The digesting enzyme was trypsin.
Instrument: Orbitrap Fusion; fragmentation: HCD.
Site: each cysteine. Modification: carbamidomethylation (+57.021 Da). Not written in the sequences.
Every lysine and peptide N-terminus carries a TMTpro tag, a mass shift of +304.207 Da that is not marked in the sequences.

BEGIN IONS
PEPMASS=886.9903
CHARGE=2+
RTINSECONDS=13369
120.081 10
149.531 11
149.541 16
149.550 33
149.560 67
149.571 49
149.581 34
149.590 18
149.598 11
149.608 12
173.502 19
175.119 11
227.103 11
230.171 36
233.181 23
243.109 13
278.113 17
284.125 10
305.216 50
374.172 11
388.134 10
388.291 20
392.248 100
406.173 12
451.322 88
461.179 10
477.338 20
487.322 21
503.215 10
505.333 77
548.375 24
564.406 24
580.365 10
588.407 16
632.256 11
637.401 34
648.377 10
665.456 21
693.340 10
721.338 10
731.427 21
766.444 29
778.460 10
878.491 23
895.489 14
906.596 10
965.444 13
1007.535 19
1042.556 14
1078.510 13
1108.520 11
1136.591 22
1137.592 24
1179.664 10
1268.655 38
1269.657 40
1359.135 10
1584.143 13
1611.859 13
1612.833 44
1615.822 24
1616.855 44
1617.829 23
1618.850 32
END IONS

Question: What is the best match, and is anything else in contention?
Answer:
1. SLPEFEEWK, 0.99

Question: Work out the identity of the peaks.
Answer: y1 at 451.322, y2 at 637.401, y3 at 766.444, y4 at 895.489, y5 at 1042.556, y7 at 1268.655, b1 at 392.248, b2 at 505.333, b4 at 731.427, b5 at 878.491, b6 at 1007.535, b7 at 1136.591, b2-H2O at 487.322, a2 at 477.338, PEF internal at 374.172, PEFE internal at 503.215, PEFEE internal at 632.256, imm. F at 120.081, intact tag at 305.216, b7 M+1 at 1137.592, y7 M+1 at 1269.657

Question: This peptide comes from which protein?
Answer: DNA topoisomerase 2-alpha (Top2a, Q01320), residues 590 to 598.

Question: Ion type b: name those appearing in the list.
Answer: b1, b2, b4, b5, b6 and b7.

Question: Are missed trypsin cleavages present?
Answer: None.